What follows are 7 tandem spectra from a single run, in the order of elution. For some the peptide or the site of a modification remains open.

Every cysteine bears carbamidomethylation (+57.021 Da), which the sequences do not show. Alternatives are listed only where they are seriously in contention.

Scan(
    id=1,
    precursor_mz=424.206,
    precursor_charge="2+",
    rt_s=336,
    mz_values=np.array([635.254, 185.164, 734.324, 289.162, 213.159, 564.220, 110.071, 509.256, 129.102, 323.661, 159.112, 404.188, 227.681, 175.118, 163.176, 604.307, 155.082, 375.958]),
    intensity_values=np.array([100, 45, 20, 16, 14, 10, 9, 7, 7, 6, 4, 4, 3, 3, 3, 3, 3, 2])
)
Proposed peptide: IVACDNR
P(correct): 0.99
Fragment assignments:
175.118  y1
289.162  y2
404.188  y3
564.220  y4
635.254  y5
734.324  y6
213.159  b2
185.164  a2

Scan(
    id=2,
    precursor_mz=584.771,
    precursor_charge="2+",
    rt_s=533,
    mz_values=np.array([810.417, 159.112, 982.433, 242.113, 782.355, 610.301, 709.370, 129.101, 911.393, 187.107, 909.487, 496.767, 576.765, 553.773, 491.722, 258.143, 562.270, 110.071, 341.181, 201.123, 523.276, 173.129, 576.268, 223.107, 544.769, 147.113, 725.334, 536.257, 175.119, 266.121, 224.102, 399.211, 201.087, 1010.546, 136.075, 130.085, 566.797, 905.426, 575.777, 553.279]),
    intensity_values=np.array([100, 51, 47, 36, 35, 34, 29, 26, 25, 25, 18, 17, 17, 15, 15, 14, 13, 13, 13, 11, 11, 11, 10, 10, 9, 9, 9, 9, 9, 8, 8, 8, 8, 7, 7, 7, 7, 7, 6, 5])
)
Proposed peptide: SVAEGYYSHR
P(correct): 0.99
Fragment assignments:
175.119  y1
399.211  y3
562.270  y4
725.334  y5
782.355  y6
911.393  y7
982.433  y8
491.722  y8²⁺
187.107  b2
258.143  b3
159.112  a2
201.087  int. AE
110.071  immonium H
136.075  immonium Y

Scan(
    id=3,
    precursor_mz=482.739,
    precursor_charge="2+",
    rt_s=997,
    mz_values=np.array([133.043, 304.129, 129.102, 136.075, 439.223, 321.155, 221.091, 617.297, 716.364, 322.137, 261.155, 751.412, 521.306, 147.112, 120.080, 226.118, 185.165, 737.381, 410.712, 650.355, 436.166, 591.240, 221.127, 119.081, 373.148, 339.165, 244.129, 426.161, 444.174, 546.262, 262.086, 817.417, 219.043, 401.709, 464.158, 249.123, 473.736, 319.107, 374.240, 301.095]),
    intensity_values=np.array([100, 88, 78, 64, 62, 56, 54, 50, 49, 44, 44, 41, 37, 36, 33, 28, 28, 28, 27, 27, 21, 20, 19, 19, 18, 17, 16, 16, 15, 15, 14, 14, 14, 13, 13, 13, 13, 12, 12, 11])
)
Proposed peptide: SGT[Dehydrated]SEFLNK
P(correct): 0.80
Alternative assignments: S[Dehydrated]GTSEFLNK [0.10]
Too few site-determining ions to place the modification firmly.
Fragment assignments for the leading candidate:
147.112  y1
261.155  y2
374.240  y3
521.306  y4
650.355  y5
737.381  y6
410.712  y7²⁺
439.223  y8²⁺
444.174  b5
591.240  b6
129.102  y1-H2O
244.129  y2-NH3
401.709  y7-H2O²⁺
426.161  b5-H2O
473.736  precursor-H2O²⁺
120.080  immonium F

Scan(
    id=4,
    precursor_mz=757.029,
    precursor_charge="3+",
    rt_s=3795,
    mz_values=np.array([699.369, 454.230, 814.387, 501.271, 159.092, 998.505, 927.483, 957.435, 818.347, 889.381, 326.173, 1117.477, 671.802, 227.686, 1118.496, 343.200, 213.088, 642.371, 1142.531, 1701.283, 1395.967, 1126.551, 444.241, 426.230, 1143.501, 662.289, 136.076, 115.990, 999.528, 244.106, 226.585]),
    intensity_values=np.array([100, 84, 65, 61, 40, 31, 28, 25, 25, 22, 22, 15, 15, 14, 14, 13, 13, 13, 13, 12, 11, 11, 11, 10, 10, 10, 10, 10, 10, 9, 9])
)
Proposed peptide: PDLQPGYEGWQALDPTPQEK
P(correct): 0.99
Fragment assignments:
501.271  y4
699.369  y6
814.387  y7
927.483  y8
998.505  y9
213.088  b2
326.173  b3
454.230  b4
957.435  b9
1143.501  b10
136.076  immonium Y
159.092  immonium W

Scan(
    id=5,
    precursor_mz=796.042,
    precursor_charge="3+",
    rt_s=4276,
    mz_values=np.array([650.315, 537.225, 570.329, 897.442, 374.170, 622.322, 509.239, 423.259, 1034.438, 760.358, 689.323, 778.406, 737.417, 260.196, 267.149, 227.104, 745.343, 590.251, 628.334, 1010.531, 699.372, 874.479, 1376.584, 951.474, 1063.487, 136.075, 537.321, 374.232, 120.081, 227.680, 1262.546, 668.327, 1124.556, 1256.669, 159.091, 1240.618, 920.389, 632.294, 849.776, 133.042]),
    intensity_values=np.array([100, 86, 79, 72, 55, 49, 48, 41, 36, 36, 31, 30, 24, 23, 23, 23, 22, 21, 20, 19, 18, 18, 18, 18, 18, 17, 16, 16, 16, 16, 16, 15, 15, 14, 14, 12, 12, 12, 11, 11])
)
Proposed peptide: APSGNYVACGGLDNICSIYNLK
P(correct): 0.90
Fragment assignments:
260.196  y2
737.417  y6
897.442  y7
1010.531  y8
590.251  b6
689.323  b7
760.358  b8
920.389  b9
1034.438  b11
1262.546  b13
1376.584  b14
668.327  y11-NH3²⁺
133.042  immonium C(cam)
136.075  immonium Y

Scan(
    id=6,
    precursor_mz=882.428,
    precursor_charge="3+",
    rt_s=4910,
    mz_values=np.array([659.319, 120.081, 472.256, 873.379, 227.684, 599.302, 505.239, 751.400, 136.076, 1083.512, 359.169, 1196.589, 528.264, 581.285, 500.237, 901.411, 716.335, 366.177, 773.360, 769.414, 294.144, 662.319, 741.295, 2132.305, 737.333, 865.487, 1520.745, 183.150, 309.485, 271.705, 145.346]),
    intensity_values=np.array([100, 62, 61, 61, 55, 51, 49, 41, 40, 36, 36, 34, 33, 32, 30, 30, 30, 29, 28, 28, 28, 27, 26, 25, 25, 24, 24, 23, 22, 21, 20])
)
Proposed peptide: ELEQVCNPIISGLYQGAGGPGPGGFGA
P(correct): 0.90
Fragment assignments:
294.144  y3
505.239  y6
659.319  y8
716.335  y9
773.360  y10
901.411  y12
500.237  b4
599.302  b5
873.379  b7
1083.512  b9
1196.589  b10
581.285  b5-H2O
359.169  int. PGGF
366.177  int. PGPGG
120.081  immonium F
136.076  immonium Y

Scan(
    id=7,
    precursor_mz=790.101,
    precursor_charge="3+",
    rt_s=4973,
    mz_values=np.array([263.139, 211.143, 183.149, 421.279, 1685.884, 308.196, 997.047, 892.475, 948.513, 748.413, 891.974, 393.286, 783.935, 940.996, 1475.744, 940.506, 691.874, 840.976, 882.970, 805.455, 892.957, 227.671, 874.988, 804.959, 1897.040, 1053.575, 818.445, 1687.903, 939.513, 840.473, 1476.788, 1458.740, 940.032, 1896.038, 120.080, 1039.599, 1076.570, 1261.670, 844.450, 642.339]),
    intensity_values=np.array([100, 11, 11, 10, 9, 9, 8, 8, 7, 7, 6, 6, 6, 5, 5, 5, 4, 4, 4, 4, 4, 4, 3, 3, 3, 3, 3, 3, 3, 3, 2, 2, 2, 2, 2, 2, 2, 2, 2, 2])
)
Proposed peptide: LPPLPSLTSQPHQVLASEPIPF
P(correct): 0.90
Fragment assignments:
263.139  y2
211.143  b2
308.196  b3
421.279  b4
748.413  b14²⁺
804.959  b15²⁺
840.473  b16²⁺
1896.038  b18
948.513  b18²⁺
997.047  b19²⁺
1053.575  b20²⁺
874.988  b17-H2O²⁺
939.513  b18-H2O²⁺
183.149  a2
393.286  a4
120.080  immonium F
805.455  b15²⁺ isotope
840.976  b16²⁺ isotope
1897.040  b18 isotope

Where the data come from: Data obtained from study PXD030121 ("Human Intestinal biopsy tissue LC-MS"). The sample was prepared from Homo sapiens. Biopsy ground in liquid nitrogen, TCA/acetone precipitation, urea solubilisation, reduction/alkylation, trypsin digestion; EASY-nLC 1200 nanoflow LC, Orbitrap Exploris 480, label-free. The sample: material: colon biopsy tissue; clinical group: severe ulcerative colitis; treatment: none (no infliximab history). Proteolytic enzyme: trypsin. Tandem mass spectra were obtained on Orbitrap Exploris 480 by means of HCD fragmentation.